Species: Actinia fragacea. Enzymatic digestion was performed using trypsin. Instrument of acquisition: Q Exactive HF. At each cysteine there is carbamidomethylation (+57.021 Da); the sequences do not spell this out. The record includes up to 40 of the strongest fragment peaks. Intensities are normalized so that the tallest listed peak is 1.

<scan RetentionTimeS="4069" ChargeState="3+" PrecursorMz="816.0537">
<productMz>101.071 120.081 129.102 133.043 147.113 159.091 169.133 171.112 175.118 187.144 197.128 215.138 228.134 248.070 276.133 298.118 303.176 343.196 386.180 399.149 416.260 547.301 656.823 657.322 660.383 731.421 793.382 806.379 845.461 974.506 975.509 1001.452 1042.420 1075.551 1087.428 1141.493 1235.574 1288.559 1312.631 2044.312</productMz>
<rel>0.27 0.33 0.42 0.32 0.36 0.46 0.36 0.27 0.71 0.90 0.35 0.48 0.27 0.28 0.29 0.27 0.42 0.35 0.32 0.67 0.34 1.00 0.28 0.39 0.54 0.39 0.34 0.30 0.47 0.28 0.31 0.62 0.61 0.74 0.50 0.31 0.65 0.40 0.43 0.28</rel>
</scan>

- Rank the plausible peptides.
  WQANSLPADDLCTENAIMLQR
Confidence: firm

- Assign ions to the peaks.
  547.301 (y4) | 1075.551 (y9) | 175.118 (y1) | 399.149 (int PADD) | 1235.574 (y10) | 660.383 (y5) | 845.461 (y7) | 159.091 (immonium W) | 303.176 (y2) | 731.421 (y6) | 416.260 (y3) | 133.043 (immonium C(cam)) | 386.180 (b3) | 975.509 (y8 isotope) | 974.506 (y8) | 298.118 (b2-17) | 101.071 (immonium Q)